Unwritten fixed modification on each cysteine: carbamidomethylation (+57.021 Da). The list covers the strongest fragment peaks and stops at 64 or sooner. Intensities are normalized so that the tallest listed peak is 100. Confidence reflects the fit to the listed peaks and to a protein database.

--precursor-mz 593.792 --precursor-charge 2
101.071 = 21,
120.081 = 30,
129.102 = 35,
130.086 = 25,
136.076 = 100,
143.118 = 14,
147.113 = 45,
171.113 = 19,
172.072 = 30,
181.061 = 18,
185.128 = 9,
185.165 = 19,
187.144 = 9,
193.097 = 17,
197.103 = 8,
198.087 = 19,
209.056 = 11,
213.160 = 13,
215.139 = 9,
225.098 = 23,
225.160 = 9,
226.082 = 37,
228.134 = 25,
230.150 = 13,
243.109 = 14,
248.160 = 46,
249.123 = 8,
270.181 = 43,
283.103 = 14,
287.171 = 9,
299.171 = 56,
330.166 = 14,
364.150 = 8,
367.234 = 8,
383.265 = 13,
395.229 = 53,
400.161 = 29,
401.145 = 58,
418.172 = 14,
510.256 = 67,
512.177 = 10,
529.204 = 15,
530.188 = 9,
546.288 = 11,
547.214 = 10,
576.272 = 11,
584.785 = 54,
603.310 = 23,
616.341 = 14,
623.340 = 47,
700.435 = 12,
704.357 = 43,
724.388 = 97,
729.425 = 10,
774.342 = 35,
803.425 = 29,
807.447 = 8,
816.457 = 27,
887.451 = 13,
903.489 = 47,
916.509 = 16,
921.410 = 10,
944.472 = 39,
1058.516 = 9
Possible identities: {"QNGYTIDFTK": 0.99}
PTMs: none
Chemical formula: C53H79N13O18
Theoretical neutral mass: 1185.5666 Da
Share of listed intensity explained: 57%
Bond coverage: 9 of 9
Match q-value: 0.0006
Protein match: Outer-membrane lipoprotein LolB (lolB, A0A128STQ0)
Protein positions: 159-168
Peak identities: 147.11 = y1 +K, 248.16 = y2 +T, 395.23 = y3 +F, 510.26 = y4 +D, 623.34 = y5 +I, 724.39 = y6 +T, 887.45 = y7 +Y, 944.47 = y8 +G, 1058.52 = y9 +N, 243.11 = b2 +QN, 129.10 = y1-H2O, 130.09 = y1-NH3, 230.15 = y2-H2O, 225.10 = b2-H2O, 226.08 = b2-NH3, 283.10 = b3-NH3, 547.21 = b5-NH3, 774.34 = b7-H2O, 921.41 = b8-H2O, 101.07 = a1, 584.79 = precursor-H2O++, 172.07 = int NG, 187.14 = int TI-CO, 215.14 = int TI, 249.12 = int FT, 330.17 = int TID, 364.15 = int DFT, 120.08 = imm. F, 136.08 = imm. Y

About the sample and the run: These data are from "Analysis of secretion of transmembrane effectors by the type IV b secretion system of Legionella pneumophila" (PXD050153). The material is from Legionella pneumophila. Proteins were subjected to digestion with trypsin. The peptide ions were fragmented by HCD; the mass spectrometer was Q Exactive.